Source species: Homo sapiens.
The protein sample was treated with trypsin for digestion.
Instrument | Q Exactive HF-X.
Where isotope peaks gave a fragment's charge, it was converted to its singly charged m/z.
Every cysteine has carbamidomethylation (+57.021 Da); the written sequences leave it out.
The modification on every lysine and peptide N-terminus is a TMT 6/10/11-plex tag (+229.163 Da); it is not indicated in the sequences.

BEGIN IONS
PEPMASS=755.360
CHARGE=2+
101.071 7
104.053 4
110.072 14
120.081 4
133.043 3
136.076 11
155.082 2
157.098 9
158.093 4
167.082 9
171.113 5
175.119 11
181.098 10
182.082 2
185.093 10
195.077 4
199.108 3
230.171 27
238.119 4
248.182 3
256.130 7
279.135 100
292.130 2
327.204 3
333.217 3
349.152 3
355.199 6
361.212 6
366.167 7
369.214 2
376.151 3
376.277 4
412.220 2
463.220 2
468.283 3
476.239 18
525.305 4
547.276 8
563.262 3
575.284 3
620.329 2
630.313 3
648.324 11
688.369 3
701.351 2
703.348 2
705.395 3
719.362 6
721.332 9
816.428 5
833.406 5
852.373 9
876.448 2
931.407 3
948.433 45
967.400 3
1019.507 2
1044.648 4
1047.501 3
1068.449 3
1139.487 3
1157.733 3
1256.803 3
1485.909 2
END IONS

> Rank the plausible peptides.
1. MDATANDVPSPY (99%)

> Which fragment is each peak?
{"y2": 279.135, "b7": 948.433, "tag ion": 230.171, "b2": 476.239, "imm Y": 136.076, "b4": 648.324, "internal PS": 185.093, "internal PS-H2O": 167.082, "internal PS-CO": 157.098, "b3": 547.276, "y3": 366.167, "b5": 719.362, "b1": 361.212, "b6": 833.406, "imm M": 104.053, "b8": 1047.501, "a1": 333.217, "b4-H2O": 630.313, "b7-NH3": 931.407, "y4": 463.220, "y1": 182.082, "b5-H2O": 701.351, "a4": 620.329, "a8": 1019.507}

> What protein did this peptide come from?
Protein disulfide-isomerase A3 (PDIA3, P30101), residues 434 to 445.